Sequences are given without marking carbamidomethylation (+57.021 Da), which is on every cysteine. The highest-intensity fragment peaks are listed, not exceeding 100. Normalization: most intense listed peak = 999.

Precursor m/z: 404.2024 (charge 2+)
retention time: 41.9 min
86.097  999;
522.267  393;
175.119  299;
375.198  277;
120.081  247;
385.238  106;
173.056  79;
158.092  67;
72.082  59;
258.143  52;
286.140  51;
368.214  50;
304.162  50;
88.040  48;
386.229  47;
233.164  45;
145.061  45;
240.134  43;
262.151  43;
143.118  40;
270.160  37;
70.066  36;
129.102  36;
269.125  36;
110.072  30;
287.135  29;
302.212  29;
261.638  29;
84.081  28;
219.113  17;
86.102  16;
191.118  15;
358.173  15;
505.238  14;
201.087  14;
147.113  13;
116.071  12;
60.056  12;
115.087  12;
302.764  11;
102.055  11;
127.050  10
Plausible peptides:
* DGLFAER, probability 0.99
Modified residues: none; Elemental formula: C35H54N10O12; Explained intensity: 78%; Bonds covered: 5 of 6; Protein's organism: Drosophila melanogaster; Neutral mass: 806.390 Da
Explained peaks: 86.097 -> immonium L/I | 88.040 -> a1 | 102.055 -> immonium E | 120.081 -> immonium F | 145.061 -> a2 | 158.092 -> y1-NH3 | 173.056 -> b2 | 175.119 -> y1 | 191.118 -> FA-CO internal | 201.087 -> AE internal | 219.113 -> FA internal | 258.143 -> a3 | 261.638 -> y4^2 | 286.140 -> b3 | 287.135 -> y2-NH3 | 304.162 -> y2 | 358.173 -> y3-NH3 | 375.198 -> y3 | 505.238 -> y4-NH3 | 522.267 -> y4

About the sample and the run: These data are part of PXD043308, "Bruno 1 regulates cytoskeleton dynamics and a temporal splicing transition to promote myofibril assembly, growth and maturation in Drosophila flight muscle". The sample was prepared from Drosophila melanogaster. Sample conditions: material: flight muscle. The digestion used trypsin. MS instrument: Q Exactive HF | fragmentation: HCD.